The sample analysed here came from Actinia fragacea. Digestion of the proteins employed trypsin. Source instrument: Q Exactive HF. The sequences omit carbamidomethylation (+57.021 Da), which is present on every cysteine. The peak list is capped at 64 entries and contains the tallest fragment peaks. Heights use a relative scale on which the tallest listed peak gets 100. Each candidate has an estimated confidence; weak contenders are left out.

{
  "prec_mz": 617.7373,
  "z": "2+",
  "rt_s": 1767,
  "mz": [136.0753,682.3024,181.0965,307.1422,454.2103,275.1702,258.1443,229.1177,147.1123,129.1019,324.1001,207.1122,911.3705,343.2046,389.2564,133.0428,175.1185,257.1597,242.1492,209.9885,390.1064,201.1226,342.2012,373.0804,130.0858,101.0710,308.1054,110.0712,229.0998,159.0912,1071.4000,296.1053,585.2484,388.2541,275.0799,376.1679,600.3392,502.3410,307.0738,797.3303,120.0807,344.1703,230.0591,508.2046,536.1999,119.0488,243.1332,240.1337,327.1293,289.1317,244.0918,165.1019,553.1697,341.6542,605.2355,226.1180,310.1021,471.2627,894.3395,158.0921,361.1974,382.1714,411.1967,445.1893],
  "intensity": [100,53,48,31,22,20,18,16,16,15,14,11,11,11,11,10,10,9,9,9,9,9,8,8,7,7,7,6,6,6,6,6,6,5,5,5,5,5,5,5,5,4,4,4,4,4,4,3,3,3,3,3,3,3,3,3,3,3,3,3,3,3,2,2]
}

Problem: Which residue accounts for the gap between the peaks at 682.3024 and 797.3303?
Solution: The distance between the peaks is 115.0279, which fits the residue mass of aspartate (D), 115.0269.

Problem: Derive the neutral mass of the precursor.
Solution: 1233.460 Da, where the mass equals 2 times (m/z − 1.00728).

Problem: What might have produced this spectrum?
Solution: YCNDPMFCK (high, 99%)

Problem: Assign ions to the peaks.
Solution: 136.0753 imm(Y), 682.3024 y5, 307.1422 y2, 454.2103 y3, 147.1123 y1, 129.1019 y1-H2O, 324.1001 b2, 911.3705 y7, 133.0428 imm(C(cam)), 390.1064 CND internal, 130.0858 y1-NH3, 308.1054 FC internal, 229.0998 PM internal, 1071.4000 y8, 296.1053 a2, 585.2484 y4, 275.0799 CN internal, 376.1679 PMF internal, 797.3303 y6, 120.0807 imm(F), 536.1999 y8(2+), 327.1293 NDP internal, 289.1317 y2-H2O, 553.1697 b4, 341.6542 y5(2+), 894.3395 y7-NH3